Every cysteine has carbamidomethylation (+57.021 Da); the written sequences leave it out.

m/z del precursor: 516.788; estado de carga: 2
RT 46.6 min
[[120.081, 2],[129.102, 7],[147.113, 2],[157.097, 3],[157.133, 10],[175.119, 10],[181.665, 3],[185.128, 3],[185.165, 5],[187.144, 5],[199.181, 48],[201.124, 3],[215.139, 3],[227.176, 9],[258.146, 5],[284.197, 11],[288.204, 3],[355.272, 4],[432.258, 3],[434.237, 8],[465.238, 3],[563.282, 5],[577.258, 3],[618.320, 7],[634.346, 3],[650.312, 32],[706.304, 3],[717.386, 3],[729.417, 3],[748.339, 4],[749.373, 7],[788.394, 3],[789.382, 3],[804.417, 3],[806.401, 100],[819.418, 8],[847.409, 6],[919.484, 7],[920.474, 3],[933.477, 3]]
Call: LIGVSESTAR [0.99]
PTMs: none
Chemical formula: C43H77N13O16
Calculated mass: 1031.5611 Da
Intensity explained: 69%
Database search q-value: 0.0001
Species: Mycobacterium tuberculosis
Neutral mass: 1031.561 Da
Residues the ladder does not order: S7-A9
Assignments:
| m/z | ion |
|---|---|
| 175.119 | y1 |
| 199.181 | a2 |
| 227.176 | b2 |
| 284.197 | b3 |
| 434.237 | y4 |
| 563.282 | y5 |
| 650.312 | y6 |
| 749.373 | y7 |
| 788.394 | y8-H2O |
| 789.382 | y8-NH3 |
| 806.401 | y8 |
| 919.484 | y9 |
Apparently also in the isolation window: VGASVADGLSR (2+, m/z 516.28): b2 157.097, y4 432.258, y6 618.320, y7 717.386, y8 804.417

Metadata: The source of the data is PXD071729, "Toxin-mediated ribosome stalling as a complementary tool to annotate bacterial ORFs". The sample was sourced from Mycobacterium tuberculosis H37Rv. Digestion was done with trypsin. The mass spectrometer used for acquisition was Orbitrap Eclipse.